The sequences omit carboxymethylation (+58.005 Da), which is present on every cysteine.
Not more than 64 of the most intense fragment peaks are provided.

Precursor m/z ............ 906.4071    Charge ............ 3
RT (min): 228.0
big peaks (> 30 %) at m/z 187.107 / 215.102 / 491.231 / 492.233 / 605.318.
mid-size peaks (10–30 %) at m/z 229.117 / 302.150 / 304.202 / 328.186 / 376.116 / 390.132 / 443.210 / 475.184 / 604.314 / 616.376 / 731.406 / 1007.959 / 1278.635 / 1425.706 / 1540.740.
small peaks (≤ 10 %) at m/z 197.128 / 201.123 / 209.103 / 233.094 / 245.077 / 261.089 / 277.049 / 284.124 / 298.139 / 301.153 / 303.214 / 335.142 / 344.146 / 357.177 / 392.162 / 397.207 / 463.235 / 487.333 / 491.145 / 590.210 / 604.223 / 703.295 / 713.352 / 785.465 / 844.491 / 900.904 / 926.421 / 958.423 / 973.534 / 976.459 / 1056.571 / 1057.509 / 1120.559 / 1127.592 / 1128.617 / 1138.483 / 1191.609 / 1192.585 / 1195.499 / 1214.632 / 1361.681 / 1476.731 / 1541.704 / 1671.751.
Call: DVLDCVVDEMDFSAM(+15.99)ELDEALRK
Confidence: 75%
Could also be: DVLDCVVDEMDFSSMELDEALRK, 25%
Fragment matches (best match): a2 187.107, LD-CO internal 201.123, b2 215.102, LD internal 229.117, CV-CO internal 233.094, DE internal 245.077, CV internal 261.089, DC internal 277.049, y2 303.214, b3 328.186, VDE internal 344.146, DCV internal 376.116, LDC internal 390.132, b4 443.210, DCVV internal 475.184, y4 487.333, DEMD internal 491.145, b5 604.223, y5 616.376, b6 703.295, y12++ 713.352, y6 731.406, y7 844.491, y15++ 900.904, y16-CH4SO++ 926.421, y16++ 958.423, y8 973.534, y17++ 1007.959, y9-CH4SO 1056.571, y18++ 1057.509, y9 1120.559, y10 1191.609, y20++ 1195.499, y11-CH4SO 1214.632, y11 1278.635, y12 1425.706, y13-CH4SO 1476.731, y13 1540.740, y14 1671.751

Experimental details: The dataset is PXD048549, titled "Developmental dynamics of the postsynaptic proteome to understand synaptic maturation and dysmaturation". Species in the dataset: Callithrix jacchus and Mus musculus. The study tracks how the protein composition of the postsynaptic density changes during brain development in mice (2 to 12 weeks) and common marmosets (0 to 24 months) using label-free proteomics of purified postsynaptic density fractions. This dataset holds a single marmoset brain run, so it supports no within-dataset comparison. Conditions of this sample: health: normal; time: adult; extract: postsynaptic density fraction. The enzyme used for digestion was trypsin. Setup: Q Exactive HF-X, HCD.